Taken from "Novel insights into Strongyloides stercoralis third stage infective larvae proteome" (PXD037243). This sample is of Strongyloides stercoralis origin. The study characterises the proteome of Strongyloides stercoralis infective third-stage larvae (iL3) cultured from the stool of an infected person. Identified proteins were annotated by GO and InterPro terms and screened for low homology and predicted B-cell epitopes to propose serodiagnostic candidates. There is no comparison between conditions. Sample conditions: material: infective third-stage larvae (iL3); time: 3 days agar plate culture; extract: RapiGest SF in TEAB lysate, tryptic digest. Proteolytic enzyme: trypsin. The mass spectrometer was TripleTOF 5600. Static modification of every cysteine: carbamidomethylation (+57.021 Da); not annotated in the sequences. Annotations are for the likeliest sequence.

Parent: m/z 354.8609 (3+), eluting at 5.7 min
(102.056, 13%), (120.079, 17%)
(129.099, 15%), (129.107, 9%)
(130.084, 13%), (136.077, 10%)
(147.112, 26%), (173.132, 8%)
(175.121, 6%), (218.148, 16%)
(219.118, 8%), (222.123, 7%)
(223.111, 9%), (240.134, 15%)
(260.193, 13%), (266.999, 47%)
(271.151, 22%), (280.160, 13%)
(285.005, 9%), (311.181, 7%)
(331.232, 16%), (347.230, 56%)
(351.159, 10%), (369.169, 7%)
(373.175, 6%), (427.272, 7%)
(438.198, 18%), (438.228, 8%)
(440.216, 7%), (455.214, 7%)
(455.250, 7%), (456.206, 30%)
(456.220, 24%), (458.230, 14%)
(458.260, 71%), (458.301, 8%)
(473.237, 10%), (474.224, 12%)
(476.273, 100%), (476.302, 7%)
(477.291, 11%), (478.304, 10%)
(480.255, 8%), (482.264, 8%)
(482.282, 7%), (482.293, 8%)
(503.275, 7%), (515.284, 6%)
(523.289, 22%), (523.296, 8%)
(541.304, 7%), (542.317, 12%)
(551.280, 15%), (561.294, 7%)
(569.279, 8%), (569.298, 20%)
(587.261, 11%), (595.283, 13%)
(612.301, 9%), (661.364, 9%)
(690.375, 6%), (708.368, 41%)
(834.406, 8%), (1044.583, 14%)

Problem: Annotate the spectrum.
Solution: 147.11 = y1, 260.19 = y2, 347.23 = y3, 476.27 = y4, 474.22 = b4, 130.08 = y1-NH3, 458.26 = y4-H2O, 240.13 = b2-H2O, 456.21 = b4-H2O, 569.30 = b5-H2O, 102.06 = a1

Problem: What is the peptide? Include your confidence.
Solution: EKESIESLK
Estimated probability: 99%

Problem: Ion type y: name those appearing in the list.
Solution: y1, y2, y3 and y4.

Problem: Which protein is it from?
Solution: TPR_REGION domain-containing protein (A0A0K0EHB5), residues 221 to 229.

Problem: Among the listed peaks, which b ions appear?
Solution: b4.